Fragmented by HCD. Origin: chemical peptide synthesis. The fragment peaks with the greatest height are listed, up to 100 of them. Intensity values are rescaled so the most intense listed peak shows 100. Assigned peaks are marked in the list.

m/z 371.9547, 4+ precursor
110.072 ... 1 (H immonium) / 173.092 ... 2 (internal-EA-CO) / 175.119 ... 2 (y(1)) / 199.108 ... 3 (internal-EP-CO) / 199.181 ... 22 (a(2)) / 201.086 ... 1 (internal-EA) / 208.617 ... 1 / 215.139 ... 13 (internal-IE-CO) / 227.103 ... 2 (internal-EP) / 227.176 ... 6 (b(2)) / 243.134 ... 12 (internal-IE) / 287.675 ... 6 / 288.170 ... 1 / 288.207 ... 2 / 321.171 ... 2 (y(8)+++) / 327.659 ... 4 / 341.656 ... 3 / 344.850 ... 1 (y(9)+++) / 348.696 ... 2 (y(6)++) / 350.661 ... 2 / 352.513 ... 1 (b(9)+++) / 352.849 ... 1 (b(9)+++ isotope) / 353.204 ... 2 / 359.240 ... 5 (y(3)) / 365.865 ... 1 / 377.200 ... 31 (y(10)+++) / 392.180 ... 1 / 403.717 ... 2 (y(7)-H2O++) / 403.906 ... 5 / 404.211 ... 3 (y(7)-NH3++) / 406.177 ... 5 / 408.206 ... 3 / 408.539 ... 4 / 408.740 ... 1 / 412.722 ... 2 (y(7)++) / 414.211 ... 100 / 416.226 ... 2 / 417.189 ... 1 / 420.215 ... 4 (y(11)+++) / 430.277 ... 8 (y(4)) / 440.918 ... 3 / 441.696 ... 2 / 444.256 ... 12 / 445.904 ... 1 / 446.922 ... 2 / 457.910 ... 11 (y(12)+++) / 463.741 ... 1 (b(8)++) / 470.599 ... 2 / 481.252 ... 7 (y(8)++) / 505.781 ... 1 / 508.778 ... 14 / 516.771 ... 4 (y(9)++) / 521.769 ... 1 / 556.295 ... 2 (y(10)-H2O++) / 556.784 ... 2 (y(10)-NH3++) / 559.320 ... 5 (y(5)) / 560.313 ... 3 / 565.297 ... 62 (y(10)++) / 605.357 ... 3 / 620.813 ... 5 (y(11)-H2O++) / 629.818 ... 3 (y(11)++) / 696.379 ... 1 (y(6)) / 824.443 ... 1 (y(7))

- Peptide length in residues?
  Number of residues: 13.

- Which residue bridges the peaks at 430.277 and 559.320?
  They sit 129.043 apart, and that matches glutamate (E) (residue mass 129.043).

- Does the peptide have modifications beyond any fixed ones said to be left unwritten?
  The answer is no.

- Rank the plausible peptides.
  LIEPAHQHEAALR (confident, 99%)